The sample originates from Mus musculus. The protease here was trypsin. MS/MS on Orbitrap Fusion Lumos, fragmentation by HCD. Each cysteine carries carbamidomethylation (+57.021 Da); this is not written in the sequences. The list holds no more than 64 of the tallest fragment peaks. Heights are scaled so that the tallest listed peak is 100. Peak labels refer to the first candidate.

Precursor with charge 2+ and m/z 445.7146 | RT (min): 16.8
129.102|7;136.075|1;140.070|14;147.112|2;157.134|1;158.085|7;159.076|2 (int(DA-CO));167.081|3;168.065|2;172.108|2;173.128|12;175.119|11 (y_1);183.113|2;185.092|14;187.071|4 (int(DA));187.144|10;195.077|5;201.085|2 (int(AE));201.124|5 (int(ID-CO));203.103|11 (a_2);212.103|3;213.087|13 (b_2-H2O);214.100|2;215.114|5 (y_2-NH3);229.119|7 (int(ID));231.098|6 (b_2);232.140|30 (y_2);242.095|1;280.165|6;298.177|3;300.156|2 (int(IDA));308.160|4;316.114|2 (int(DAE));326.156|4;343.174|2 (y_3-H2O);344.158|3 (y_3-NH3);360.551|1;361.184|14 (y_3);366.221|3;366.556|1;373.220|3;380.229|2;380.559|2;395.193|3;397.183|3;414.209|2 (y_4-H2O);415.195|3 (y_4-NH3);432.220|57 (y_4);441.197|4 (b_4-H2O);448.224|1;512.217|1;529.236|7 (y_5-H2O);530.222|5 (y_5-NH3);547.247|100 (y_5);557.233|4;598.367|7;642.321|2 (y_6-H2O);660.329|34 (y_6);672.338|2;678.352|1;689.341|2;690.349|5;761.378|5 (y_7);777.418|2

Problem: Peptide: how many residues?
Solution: A total of 8 residues.

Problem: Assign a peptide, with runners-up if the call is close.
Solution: ETIDAEGR
Conf.: 99%

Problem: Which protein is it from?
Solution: GDH/6PGL endoplasmic bifunctional protein (H6pd, Q8CFX1), residues 240 to 247.

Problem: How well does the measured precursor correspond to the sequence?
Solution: Against the calculated m/z of 445.7143, the error is +0.6 ppm.

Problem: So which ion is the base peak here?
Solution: Assignment for m/z 547.247: y_5, i.e. the last 5 residues (DAEGR), charge 1+.

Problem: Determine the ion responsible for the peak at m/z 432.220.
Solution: At m/z 432.220: y_4, corresponding to the last 4 residues (AEGR), charge 1+.